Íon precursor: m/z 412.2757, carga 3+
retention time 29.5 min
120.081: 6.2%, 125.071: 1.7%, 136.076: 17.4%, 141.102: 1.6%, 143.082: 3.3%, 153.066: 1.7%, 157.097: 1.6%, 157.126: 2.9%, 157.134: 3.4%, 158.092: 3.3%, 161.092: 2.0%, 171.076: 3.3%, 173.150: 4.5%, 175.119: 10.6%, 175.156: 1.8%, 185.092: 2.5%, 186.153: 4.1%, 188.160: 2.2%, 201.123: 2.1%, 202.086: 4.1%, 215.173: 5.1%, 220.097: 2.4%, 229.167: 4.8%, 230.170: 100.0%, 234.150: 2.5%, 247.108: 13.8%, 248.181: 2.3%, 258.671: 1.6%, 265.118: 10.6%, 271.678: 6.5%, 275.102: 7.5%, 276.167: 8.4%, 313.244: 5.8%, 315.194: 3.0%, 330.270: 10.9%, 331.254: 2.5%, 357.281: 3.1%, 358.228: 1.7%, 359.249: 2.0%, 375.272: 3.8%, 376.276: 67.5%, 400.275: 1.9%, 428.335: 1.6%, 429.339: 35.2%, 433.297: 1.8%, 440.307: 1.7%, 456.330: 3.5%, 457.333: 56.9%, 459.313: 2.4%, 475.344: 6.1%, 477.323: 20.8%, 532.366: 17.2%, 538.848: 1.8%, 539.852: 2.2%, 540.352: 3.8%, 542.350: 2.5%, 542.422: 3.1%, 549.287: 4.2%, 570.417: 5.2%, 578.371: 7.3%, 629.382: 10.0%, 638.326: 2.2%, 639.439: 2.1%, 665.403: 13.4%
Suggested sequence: K(tmt)VISTTK(tmt) - high, 85%
Chemical formula: C50[13C]8H105N11[15N]2O15; Calculated monoisotopic mass: 1233.8062 Da; Error: -0.8 ppm; Intensity explained: 60%; Cleavages seen: 5 of 6; Neutral mass: 1233.805 Da; Stretches of unproven order: K1-V2
What each peak is: [(201.123, "int IS"), (230.170, "tag ion"), (330.270, "a(1)"), (359.249, "y(1)-NH3"), (376.276, "y(1)"), (429.339, "a(2)"), (440.307, "b(2)-NH3"), (457.333, "b(2)"), (459.313, "y(2)-H2O"), (477.323, "y(2)"), (542.422, "a(3)"), (570.417, "b(3)"), (578.371, "y(3)"), (639.439, "b(4)-H2O"), (665.403, "y(4)")]

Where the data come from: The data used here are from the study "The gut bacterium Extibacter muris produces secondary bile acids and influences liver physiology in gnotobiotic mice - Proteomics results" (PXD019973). Sample from Mus musculus. Digested with trypsin. Instrument | Q Exactive HF.